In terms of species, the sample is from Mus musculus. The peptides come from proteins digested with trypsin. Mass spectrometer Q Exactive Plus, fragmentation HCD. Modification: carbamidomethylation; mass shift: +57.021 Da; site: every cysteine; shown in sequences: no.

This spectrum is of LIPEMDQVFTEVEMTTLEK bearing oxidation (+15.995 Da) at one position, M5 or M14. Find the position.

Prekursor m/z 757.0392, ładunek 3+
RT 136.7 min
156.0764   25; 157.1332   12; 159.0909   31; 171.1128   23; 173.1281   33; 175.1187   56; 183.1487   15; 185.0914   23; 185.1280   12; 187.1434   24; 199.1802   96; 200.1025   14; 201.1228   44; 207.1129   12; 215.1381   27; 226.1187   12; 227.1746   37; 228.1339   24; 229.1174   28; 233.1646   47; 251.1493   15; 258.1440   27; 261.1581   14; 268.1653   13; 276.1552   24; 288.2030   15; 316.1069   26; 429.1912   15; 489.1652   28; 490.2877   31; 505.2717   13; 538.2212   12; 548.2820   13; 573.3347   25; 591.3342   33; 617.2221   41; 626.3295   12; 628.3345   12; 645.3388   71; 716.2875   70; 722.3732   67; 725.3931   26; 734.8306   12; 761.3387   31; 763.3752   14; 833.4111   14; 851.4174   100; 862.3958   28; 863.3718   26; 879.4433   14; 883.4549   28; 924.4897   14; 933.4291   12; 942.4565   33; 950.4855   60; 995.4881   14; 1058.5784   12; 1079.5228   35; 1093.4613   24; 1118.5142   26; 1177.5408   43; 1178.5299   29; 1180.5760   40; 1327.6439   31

The fragment evidence, y6 at 722.3732, y7 at 851.4174 and y8 at 950.4855, agrees with M5 but not with M14. The modification is located at M5, i.e. LIPEM[Oxidation]DQVFTEVEMTTLEK.

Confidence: 0.99
Fragment matches: 851.4174 is y7; 199.1802 is a2; 716.2875 is int(PEM[Oxidation]DQV); 722.3732 is y6; 950.4855 is y8; 617.2221 is int(PEM[Oxidation]DQ); 1180.5760 is y10; 227.1746 is b2; 1079.5228 is y9; 942.4565 is b8; 591.3342 is y5; 490.2877 is y4; 1327.6439 is y11; 489.1652 is int(PEM[Oxidation]D); 258.1440 is y2-H2O; 276.1552 is y2; 833.4111 is y7-H2O